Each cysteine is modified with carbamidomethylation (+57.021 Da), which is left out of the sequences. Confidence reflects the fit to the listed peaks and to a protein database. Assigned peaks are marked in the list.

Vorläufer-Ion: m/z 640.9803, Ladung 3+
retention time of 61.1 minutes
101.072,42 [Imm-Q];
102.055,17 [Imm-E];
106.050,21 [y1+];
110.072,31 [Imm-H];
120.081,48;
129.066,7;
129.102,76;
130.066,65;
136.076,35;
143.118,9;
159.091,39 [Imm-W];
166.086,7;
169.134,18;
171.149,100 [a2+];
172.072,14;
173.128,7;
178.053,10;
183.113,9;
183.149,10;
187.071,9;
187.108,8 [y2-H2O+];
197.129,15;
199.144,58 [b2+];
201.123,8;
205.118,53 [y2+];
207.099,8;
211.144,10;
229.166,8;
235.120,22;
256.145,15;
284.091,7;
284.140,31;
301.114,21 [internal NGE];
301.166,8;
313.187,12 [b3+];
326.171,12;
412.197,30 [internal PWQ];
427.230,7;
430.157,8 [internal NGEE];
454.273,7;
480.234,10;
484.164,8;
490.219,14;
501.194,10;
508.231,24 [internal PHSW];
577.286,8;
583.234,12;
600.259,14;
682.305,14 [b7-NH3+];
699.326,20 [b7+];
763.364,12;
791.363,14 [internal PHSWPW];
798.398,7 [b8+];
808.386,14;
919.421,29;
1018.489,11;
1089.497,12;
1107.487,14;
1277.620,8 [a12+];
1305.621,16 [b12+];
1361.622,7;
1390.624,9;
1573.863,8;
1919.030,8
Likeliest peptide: VVNGEEAVPHSWPWQVS (prob. 0.90)
PTMs: none | Chemical formula: C88H125N23O26 | Matched intensity: 44% | Bond coverage: 7 of 16 | Stretches of unproven order: G4-A7, P9-W12, P13-Q15

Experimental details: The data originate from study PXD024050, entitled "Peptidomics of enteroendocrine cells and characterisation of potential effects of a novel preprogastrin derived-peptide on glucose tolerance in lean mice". The sample derives from Mus musculus. No protease was used to prepare these peptides. The spectra were recorded on Q Exactive.